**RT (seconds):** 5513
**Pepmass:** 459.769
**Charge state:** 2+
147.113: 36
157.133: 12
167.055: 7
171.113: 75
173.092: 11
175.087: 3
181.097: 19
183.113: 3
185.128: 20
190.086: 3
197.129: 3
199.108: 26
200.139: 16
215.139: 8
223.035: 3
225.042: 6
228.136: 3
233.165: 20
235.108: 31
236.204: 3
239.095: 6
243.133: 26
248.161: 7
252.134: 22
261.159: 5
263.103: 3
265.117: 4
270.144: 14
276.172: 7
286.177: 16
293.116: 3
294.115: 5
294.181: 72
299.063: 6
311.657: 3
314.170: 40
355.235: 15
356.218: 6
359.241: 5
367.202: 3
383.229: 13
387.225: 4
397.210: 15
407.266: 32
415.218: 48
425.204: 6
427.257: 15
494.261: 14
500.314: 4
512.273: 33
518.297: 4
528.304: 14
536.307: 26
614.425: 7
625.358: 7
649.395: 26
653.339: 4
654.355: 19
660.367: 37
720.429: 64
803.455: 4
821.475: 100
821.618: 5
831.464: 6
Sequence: PTAIEIFK
ID confidence: almost certain, 99%
Modified residues: none; Elemental formula: C44H71N9O12; Calculated monoisotopic mass: 917.5222 Da; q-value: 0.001
What each peak is: y7+ 821.475; a2+ 171.113; y2+ 294.181; y6+ 720.429; internal-TAIE 415.218; internal-AIE 314.170; y1+ 147.113; b5+ 512.273; y3+ 407.266; b2+ 199.108; y4+ 536.307; y5+ 649.395; internal-IE 243.133; b3-H2O+ 252.134; internal-AI 185.128; internal-IF-CO 233.165; b2-H2O+ 181.097; internal-TAI 286.177; internal-AIEI 427.257; a4+ 355.235; b3+ 270.144; b5-H2O+ 494.261; b4+ 383.229; internal-AI-CO 157.133; internal-TA 173.092; internal-IE-CO 215.139; y2-H2O+ 276.172; b6+ 625.358; internal-IEI 356.218; internal-IF 261.159; y4-H2O+ 518.297

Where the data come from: Experimental condition: organism: Methanomassiliicoccus luminyensis; strain: DSM 25720; material: cells; extract: whole cell extract; time: 10 days growth. The enzyme used for digestion was trypsin. Precursors were fragmented using HCD; instrument: Q Exactive.